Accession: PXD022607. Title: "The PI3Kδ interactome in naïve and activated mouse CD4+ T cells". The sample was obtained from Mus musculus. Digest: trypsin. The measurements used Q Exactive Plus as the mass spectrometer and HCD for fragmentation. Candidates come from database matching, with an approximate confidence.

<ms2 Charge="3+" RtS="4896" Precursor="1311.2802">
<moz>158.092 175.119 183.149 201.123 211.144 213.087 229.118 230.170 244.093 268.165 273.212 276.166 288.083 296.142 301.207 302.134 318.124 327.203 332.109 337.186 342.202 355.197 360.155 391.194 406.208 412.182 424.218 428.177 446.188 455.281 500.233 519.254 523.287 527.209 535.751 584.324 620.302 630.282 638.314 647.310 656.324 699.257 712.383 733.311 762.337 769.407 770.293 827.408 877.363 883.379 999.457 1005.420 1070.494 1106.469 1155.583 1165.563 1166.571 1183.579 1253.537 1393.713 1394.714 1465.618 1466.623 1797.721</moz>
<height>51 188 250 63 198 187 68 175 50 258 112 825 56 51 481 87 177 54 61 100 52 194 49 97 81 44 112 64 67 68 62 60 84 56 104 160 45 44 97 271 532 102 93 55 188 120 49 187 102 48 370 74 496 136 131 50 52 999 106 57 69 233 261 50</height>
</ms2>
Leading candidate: [+229.1629]-APGEQDGDALPLGSSVDILATDDPDFTQDDQQDTR, probability 90%
Mods: a TMT 6/10/11-plex tag on the N-terminus
Formula: C161[13C]4H256N43[15N]O67
Explained intensity: 80%
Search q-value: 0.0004
Order taken from the database: P2-G3, G7-D8, P11-L12, G13-D23, P24-D25
Fragment ions: b10 1183.579, y2 276.166, b9 1070.494, b1 301.207, b8 999.457, y5 647.310, y12 M+1 1466.623, internal PLG 268.165, internal LP-CO 183.149, y12 1465.618, internal LP 211.144, internal PLGS 355.197, y1 175.119, y6 762.337, internal DP 213.087, b6 827.408, intact tag 230.170, b4 584.324, y9 1106.469, a10 1155.583, a1 273.212, y10 1253.537, y7 877.363, y3 391.194, b5 712.383, internal SVD 302.134, y8 1005.420, b12 M+1 1394.714, b3 455.281, internal DI 229.118, internal DI-CO 201.123, internal TDD 332.109, y4 519.254, b12 1393.713, internal DGD 288.083, internal PGEQD 527.209, y12^2 733.311, b10-H2O M+1 1166.571, internal DIL 342.202, y1-NH3 158.092, internal QD 244.093, b10-H2O 1165.563, internal PDF 360.155, y5-NH3 630.282, internal PGEQ 412.182